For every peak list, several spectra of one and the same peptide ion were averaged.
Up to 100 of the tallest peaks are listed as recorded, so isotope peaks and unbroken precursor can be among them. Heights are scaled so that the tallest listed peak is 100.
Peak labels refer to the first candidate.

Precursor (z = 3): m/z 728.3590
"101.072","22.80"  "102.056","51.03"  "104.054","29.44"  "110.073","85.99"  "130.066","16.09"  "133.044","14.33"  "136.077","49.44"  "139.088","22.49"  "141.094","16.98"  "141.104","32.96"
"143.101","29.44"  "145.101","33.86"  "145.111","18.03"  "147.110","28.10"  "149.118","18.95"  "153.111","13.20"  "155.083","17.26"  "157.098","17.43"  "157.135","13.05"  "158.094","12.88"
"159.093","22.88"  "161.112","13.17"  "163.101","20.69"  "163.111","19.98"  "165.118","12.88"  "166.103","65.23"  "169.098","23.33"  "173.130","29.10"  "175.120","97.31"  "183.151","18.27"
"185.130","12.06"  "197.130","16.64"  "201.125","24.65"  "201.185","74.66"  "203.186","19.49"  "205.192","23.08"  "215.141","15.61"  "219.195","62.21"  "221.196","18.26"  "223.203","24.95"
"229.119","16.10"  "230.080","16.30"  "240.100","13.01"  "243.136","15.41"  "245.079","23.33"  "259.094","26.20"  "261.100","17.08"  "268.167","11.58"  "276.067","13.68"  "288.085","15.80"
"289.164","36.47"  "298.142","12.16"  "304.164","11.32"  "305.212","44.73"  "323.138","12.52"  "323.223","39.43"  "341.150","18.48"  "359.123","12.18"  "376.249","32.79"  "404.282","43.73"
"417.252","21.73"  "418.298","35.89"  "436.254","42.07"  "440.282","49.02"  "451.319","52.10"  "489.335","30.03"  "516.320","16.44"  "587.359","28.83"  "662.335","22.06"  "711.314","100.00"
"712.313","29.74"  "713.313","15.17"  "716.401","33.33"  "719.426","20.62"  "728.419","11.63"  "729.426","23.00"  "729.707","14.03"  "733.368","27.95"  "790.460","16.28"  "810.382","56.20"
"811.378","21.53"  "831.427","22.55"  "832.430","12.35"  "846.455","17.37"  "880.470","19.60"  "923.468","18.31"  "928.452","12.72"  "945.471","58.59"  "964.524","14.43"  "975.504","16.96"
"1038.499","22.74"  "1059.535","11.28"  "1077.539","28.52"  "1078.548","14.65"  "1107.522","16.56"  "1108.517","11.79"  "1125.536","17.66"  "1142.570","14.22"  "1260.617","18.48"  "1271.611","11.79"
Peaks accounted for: 175.120 y1, 304.164 y2, 417.252 y3, 516.320 y4, 587.359 y5, 716.401 y6, 831.427 y7, 945.471 y8, 1260.617 y11, 436.254 b1, 711.314 b3, 810.382 b4, 923.468 b5, 1038.499 b6, 1125.536 b7, 158.094 y1-NH3, 928.452 y8-NH3, 1107.522 b7-H2O, 359.123 NDE internal, 102.056 immonium E, 104.054 immonium M, 133.044 immonium C(cam), 305.212 cleaved tag, 712.313 b3 isotope, 713.313 b3 2nd isotope, 811.378 b4 isotope, 832.430 y7 isotope, 1108.517 b7-H2O isotope
Call: (itraq8)-MC(cam)DVLDSINDEAVIER
Certainty: almost certain, 99%
Next best: none close
Mods: an iTRAQ 8-plex tag on the N-terminus and carbamidomethylation on C2
Chemical formula: C83[13C]7H151N24[15N]O33S2
Calculated monoisotopic mass: 2182.0553 Da
Source protein: Serine hydroxymethyltransferase (glyA, P0A825)
Taxon: Escherichia coli
Order not shown by the fragments: C2-D3

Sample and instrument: The sample under study is from Escherichia coli. Fragmentation type: HCD.